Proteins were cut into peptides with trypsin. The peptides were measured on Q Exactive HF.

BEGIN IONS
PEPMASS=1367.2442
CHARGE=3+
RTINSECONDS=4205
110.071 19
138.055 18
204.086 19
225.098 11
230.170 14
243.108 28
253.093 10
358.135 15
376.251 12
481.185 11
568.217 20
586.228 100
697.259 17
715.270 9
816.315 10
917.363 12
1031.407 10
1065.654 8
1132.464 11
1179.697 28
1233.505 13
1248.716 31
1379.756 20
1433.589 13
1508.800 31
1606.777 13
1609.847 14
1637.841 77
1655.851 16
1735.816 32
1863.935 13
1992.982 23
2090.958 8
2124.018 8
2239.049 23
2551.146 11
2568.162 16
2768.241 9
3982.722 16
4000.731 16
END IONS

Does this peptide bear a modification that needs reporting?
Yes, the peptide bears a TMTpro tag on the N-terminus, a TMTpro tag on K3 and phosphorylation on S6.

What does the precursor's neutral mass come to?
4098.711 Da, found by subtracting 1.00728 from the m/z and multiplying the difference by 3.

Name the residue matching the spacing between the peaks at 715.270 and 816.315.
That is a gap of 101.045, so it matches threonine (T) (residue mass 101.048).

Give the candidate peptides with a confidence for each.
(+304.21)-AQK(+304.21)ENS(+79.97)MEEPEEMDSQDAETTNTTEPMDHS 99%

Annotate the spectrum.
110.071 [imm. H] | 225.098 [y2-18] | 243.108 [y2] | 253.093 [int. DH] | 358.135 [y3] | 376.251 [b1] | 481.185 [int. PMDH] | 568.217 [y5-18] | 586.228 [y5] | 697.259 [y6-18] | 715.270 [y6] | 816.315 [y7] | 917.363 [y8] | 1031.407 [y9] | 1065.654 [b4] | 1132.464 [y10] | 1179.697 [b5] | 1233.505 [y11] | 1248.716 [b6-98] | 1379.756 [b7-98] | 1433.589 [y13] | 1508.800 [b8-98] | 1606.777 [b8] | 1637.841 [b9-98] | 1735.816 [b9] | 1863.935 [b11-98] | 1992.982 [b12-98] | 2090.958 [b12] | 2124.018 [b13-98] | 2239.049 [b14-98]